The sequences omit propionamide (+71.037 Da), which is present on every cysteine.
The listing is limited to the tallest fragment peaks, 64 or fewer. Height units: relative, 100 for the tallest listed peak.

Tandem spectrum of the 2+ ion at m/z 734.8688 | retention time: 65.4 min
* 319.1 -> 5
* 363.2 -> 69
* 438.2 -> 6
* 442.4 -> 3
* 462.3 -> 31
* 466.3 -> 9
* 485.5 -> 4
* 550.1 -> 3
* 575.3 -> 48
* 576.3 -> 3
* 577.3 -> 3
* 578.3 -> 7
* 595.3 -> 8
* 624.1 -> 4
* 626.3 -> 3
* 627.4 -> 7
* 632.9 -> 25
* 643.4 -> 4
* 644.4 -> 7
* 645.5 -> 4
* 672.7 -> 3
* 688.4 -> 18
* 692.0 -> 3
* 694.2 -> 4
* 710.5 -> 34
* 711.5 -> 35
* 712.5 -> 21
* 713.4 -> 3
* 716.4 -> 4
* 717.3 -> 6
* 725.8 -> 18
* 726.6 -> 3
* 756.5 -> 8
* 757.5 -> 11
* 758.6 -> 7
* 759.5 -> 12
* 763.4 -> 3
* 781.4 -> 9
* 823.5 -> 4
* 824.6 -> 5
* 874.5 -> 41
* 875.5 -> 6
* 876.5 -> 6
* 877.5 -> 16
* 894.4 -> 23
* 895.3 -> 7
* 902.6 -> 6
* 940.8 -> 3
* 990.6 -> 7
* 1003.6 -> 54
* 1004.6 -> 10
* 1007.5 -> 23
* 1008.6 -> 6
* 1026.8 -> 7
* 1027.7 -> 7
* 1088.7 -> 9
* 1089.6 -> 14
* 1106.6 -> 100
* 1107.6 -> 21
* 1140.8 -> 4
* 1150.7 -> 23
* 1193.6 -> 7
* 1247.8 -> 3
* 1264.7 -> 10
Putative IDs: {"GFNFEDAILVSEK": "99%"}
Modifications: none
Molecular formula: C67H101N15O22
Calculated monoisotopic mass: 1467.7246 Da
Error: -1.0 ppm
Bond coverage: 10 of 12
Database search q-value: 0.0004
Neutral mass: 1467.723 Da
Residues whose order the peaks leave open: G1-F2, E12-K13
Peaks accounted for: y3 at 363.2, y4 at 462.3, y5 at 575.3, y6 at 688.4, y7 at 759.5, y8 at 874.5, y9 at 1003.6, y10 at 1150.7, y11 at 1264.7, y11++ at 632.9, b3 at 319.1, b4 at 466.3, b5 at 595.3, b6 at 710.5, b7 at 781.4, b8 at 894.4, b9 at 1007.5, b10 at 1106.6, b11 at 1193.6, b5-NH3 at 578.3, b7-H2O at 763.4, b8-H2O at 876.5, b8-NH3 at 877.5, b10-H2O at 1088.7, b10-NH3 at 1089.6, precursor-H2O++ at 725.8, y5 isotope at 576.3, y8 isotope at 875.5, b8 isotope at 895.3, y9 isotope at 1004.6, b9 isotope at 1008.6, b10 isotope at 1107.6

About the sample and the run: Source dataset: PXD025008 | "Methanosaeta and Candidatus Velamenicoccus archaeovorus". The protease here was trypsin. Mass spectrometer LTQ Orbitrap Velos, fragmentation CID. Fragment m/z values are accurate only to about 0.5.